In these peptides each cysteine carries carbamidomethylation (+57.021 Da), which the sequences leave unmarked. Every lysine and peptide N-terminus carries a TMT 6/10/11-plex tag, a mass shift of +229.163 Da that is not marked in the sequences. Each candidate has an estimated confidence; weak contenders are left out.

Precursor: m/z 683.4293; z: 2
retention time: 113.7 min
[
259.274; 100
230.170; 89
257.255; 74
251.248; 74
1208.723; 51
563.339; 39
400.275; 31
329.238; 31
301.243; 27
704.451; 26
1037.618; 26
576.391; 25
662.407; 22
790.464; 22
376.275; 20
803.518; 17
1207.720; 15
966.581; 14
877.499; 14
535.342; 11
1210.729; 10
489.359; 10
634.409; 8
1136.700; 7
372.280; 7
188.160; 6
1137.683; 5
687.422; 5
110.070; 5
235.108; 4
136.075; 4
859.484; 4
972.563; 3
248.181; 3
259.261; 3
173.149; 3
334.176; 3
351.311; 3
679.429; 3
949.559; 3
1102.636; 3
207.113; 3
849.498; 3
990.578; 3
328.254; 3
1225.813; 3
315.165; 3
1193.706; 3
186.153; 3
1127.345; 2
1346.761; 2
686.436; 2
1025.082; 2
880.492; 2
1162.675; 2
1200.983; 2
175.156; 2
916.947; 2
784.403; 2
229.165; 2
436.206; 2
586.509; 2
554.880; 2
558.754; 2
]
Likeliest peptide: VAYVQSLK [high]
Molecular formula: C58[13C]8H110N12[15N]2O16; Calculated monoisotopic mass: 1364.8433 Da; Precursor mass error: +0.5 ppm; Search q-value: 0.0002; Observed mass: 1364.844 Da
Identified fragments: intact tag = 230.17; b3 = 563.34; b2 = 400.28; b1 = 329.24; a1 = 301.24; y4 = 704.45; y7 = 1037.62; y3 = 576.39; b4 = 662.41; b5 = 790.46; y1 = 376.28; y5 = 803.52; y6 = 966.58; b6 = 877.50; a3 = 535.34; y2 = 489.36; a4 = 634.41; a2 = 372.28; y4-NH3 = 687.42; int. AY = 235.11; imm(Y) = 136.08; b6-H2O = 859.48; b7-H2O = 972.56; int. AYV = 334.18; y6-NH3 = 949.56; int. AY-CO = 207.11; a6 = 849.50; b7 = 990.58; int. VQS = 315.17; y4-H2O = 686.44

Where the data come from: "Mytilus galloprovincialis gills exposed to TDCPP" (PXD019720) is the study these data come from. Species sampled: Mytilus galloprovincialis. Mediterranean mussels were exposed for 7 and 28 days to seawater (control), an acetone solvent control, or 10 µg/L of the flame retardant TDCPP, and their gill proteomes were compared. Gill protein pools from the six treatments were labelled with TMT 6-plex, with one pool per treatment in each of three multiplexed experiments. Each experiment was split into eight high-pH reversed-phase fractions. Protease used: trypsin. The measurements were made on LTQ Orbitrap Elite.